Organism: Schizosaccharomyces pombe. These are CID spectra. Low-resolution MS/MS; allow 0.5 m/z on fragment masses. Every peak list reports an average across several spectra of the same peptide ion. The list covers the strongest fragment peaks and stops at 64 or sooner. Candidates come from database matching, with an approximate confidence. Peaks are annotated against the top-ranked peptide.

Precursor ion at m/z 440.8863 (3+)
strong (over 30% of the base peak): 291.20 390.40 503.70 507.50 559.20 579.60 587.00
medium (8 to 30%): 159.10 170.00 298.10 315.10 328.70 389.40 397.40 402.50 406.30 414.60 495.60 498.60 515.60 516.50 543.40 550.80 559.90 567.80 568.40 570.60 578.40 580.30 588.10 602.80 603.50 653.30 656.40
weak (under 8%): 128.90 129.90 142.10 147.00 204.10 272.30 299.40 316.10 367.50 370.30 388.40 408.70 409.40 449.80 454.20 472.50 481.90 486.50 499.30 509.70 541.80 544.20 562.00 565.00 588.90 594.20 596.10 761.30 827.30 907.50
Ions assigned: 159.10 [imm. W], 272.30 [y5(2+)], 291.20 [y3], 315.10 [b2], 328.70 [y6(2+)], 397.40 [y7(2+)], 406.30 [y4], 503.70 [y9(2+)], 543.40 [y5], 567.80 [y10(2+)], 656.40 [y6], 907.50 [y8]
Proposed peptide: WQVNHLHDSGK
Confidence: 99%
Molecular formula: C58H85N19O17
Intensity explained: 26%
From protein: Putative leucine--tRNA ligase, cytoplasmic (lrs1, Q10490)
Taxon: Schizosaccharomyces pombe